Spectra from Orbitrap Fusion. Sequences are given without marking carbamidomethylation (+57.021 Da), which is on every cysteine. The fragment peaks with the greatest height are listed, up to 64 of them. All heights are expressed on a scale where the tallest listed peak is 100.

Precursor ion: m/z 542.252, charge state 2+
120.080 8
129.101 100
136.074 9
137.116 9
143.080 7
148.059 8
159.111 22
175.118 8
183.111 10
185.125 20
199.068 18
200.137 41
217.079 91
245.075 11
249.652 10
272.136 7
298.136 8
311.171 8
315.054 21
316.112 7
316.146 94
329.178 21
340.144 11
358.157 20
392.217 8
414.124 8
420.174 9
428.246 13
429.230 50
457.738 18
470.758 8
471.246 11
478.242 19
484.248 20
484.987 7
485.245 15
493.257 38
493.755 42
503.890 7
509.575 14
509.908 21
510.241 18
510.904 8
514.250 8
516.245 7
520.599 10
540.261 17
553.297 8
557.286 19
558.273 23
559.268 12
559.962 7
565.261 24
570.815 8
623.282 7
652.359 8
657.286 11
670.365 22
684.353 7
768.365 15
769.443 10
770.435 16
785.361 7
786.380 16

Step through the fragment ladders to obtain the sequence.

From precursor m/z 542.252 and charge 2+, the neutral mass comes to 1082.489 Da.

Here is the y series, read from the C-terminus and starting from water plus a proton (19.018):
y1 148.059: +129.041 = E
y2 315.054: +166.995 = S(+79.97)
y3 414.124: +99.070 = V
Gap between the last y ion and the whole peptide (MH+): 669.37 = an unassigned stretch

b series, read from the N-terminus, beginning at a proton (1.007):
b2 200.137: +199.130 = possibly A + K
b3 329.178: +129.041 = E
b4 428.246: +99.068 = V
b5 557.286: +129.040 = E
b6 670.365: +113.079 = L/I
b7 769.443: +99.078 = V
Subtracting water and the last b ion from MH+: 296.04 = an unassigned stretch

Together the steps give <199.130>EVELVS[+79.9663]E, with each open stretch written as its mass. Leu and Ile weigh the same, so both are written L.

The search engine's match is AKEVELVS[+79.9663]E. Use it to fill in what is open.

AK accounts for the 199.130 gap (calc. 199.132).
Calculated mass 1082.490 Da; observed 1082.489 Da.

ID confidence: secure, 99%
Ions assigned: 148.059 y1 +E, 315.054 y2 +S[+79.9663], 414.124 y3 +V, 200.137 b2 +AK, 329.178 b3 +E, 428.246 b4 +V, 557.286 b5 +E, 670.365 b6 +L, 769.443 b7 +V, 217.079 y2-H3PO4, 316.146 y3-H3PO4, 429.230 y4-H3PO4, 558.273 y5-H3PO4, 786.380 y7-H3PO4, 457.738 y8-H3PO4++, 183.111 b2-NH3, 311.171 b3-H2O, 540.261 b5-NH3, 652.359 b6-H2O, 493.257 precursor-H3PO4++, 340.144 int. EVE-H2O, 358.157 int. EVE, 471.246 int. EVEL, 493.755 precursor-H3PO4++ isotope, 559.268 y5-H3PO4 isotope